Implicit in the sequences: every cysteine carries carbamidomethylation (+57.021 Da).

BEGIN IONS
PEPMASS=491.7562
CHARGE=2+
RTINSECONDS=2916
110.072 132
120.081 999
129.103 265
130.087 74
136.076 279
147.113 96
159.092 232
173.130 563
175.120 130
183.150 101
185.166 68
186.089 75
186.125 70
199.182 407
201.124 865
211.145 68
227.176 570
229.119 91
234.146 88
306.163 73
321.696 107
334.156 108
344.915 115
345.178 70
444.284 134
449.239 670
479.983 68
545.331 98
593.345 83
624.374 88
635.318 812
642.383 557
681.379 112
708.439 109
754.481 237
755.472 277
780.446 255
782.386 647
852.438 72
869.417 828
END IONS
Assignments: [(120.081, "imm. F"), (201.124, "b_2"), (869.417, "y_7"), (635.318, "y_5"), (449.239, "y_4"), (782.386, "y_6"), (173.130, "a_2"), (129.103, "y_1-H2O"), (159.092, "imm. W"), (334.156, "internal-FW"), (147.113, "y_1"), (234.146, "y_2"), (130.087, "y_1-NH3"), (306.163, "internal-FW-CO"), (345.178, "y_3-NH3")]
Matches:
  LSFWSQSK | 0.99
Mods: none | Calculated monoisotopic mass: 981.4920 Da | Protein: Protein tyrosine phosphatase domain-containing protein 1 (PTPDC1, A2A3K4) | Residues: 453-460 | Taxon: Homo sapiens | Order not fixed by the main ion series: S5-Q6

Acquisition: Organism of origin: Homo sapiens. The fragments were produced by HCD.